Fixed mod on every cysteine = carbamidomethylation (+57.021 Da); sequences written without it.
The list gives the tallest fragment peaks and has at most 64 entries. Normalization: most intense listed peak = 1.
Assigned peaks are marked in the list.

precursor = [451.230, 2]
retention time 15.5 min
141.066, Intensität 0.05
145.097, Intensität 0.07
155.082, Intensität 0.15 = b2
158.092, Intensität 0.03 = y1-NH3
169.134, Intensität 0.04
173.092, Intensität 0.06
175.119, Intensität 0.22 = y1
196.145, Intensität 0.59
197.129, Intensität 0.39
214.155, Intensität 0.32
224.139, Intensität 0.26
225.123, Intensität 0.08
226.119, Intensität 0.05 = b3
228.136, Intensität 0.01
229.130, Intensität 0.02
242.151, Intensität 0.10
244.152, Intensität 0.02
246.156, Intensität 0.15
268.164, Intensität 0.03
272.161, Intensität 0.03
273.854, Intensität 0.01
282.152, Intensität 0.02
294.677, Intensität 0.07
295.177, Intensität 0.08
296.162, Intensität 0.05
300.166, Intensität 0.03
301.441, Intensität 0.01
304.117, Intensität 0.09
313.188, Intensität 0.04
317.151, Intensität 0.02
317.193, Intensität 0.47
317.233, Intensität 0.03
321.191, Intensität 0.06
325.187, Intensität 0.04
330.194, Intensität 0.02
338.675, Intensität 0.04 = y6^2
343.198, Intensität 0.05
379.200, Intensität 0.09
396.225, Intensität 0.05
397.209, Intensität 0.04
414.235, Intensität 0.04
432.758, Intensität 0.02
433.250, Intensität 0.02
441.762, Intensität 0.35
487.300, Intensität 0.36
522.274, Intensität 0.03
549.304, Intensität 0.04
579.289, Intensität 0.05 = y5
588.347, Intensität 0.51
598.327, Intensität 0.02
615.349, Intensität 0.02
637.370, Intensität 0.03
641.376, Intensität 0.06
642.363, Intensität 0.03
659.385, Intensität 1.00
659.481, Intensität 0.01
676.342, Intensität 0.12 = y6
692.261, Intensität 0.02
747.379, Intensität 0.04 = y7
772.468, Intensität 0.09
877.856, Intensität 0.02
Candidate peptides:
* GPAPGPSYR - good
PTMs: none
Calculated monoisotopic mass: 900.4454 Da
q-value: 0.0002
From protein: Secretogranin-1 (CHGB, P23389)
Protein positions: 383-391
Species: Bos taurus

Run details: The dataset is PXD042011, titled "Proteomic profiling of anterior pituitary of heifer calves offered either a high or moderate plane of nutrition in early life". The sample originates from Bos taurus. Experimental condition: material: anterior pituitary; time: 21 weeks of age. Digestion of the proteins employed trypsin. How were the spectra acquired? On Q Exactive HF, using HCD.